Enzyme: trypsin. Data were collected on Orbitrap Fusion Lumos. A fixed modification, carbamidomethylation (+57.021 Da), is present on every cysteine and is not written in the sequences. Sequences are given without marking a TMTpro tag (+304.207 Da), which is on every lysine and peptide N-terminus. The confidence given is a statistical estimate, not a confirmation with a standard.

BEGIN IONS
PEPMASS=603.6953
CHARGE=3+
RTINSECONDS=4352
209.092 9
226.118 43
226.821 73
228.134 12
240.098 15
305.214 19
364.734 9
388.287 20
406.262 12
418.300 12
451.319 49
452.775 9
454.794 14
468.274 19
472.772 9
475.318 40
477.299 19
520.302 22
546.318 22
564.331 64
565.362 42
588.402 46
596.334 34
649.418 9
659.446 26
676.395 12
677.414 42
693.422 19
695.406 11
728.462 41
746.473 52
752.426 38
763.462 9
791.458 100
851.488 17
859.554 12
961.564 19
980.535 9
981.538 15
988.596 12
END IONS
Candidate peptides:
#1 GILASIEQQNK | confident, 99%
Mods: only the fixed ones
Precursor error: -0.7 ppm
Backbone bonds with an ion: 9 of 10
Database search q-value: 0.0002
Measured neutral mass: 1808.064 Da
Order taken from the database: G1-I2
Fragment annotation:
m/z 746.473: b5
m/z 451.319: y1
m/z 588.402: b3
m/z 565.362: y2
m/z 728.462: b5-H2O
m/z 475.318: b2
m/z 659.446: b4
m/z 305.214: whole tag
m/z 693.422: y3
m/z 676.395: y3-NH3
m/z 988.596: b7
m/z 859.554: b6